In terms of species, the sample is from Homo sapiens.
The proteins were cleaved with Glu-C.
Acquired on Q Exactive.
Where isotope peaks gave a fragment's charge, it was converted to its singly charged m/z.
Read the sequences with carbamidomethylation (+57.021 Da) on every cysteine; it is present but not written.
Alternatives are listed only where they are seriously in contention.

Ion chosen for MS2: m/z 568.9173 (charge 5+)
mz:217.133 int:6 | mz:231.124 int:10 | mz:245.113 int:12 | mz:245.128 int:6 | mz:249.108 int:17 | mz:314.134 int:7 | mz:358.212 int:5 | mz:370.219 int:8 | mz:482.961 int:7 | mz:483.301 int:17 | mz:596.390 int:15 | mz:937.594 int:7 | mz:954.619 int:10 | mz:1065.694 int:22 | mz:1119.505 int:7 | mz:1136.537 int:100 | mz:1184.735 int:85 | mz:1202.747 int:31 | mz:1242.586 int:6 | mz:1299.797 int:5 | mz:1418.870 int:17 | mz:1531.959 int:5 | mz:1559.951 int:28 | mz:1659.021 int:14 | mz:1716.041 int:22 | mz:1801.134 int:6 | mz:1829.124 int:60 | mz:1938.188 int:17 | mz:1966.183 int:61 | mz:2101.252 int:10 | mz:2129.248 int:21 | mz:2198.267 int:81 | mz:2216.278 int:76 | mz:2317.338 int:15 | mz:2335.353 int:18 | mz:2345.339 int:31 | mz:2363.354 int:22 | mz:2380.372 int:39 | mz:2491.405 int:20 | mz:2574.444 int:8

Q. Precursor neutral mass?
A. Applying (m/z − 1.00728) × 5 yields 2839.550 Da.

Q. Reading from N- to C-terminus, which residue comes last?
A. Glutamate [E].

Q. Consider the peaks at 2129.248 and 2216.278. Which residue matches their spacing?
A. The interval measures 87.030 and matches serine (S), residue mass 87.032.

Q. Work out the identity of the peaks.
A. 249.108 = y(2) | 370.219 = b(3) | 483.301 = b(4) | 596.390 = b(5) | 937.594 = b(8) | 1065.694 = b(9) | 1202.747 = b(10) | 1299.797 = b(11) | 482.961 = b(12) 3+ | 1559.951 = b(13) | 1659.021 = b(14) | 1716.041 = b(15) | 1829.124 = b(16) | 1966.183 = b(17) | 2129.248 = b(18) | 2216.278 = b(19) | 2363.354 = b(20) | 2491.405 = b(21) | 1184.735 = b(10)-H2O | 2198.267 = b(19)-H2O | 2345.339 = b(20)-H2O | 2574.444 = b(22)-H2O | 1531.959 = a(13) | 1801.134 = a(16) | 1938.188 = a(17) | 2101.252 = a(18) | 2335.353 = a(20) | 217.133 = internal PF-CO | 245.128 = internal PF | 358.212 = internal PFL

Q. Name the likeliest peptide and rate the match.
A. {"RNVLLKNVKHPFLVGLHYSFQTTE": "high"}

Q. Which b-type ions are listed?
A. b3, b4, b5, b8, b9, b10, b11, b12, b13, b14, b15, b16, b17, b18, b19, b20 and b21.

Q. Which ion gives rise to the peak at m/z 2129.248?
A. What appears at m/z 2129.248 is b(18), namely the first 18 residues (RNVLLKNVKHPFLVGLHY), charge 1+.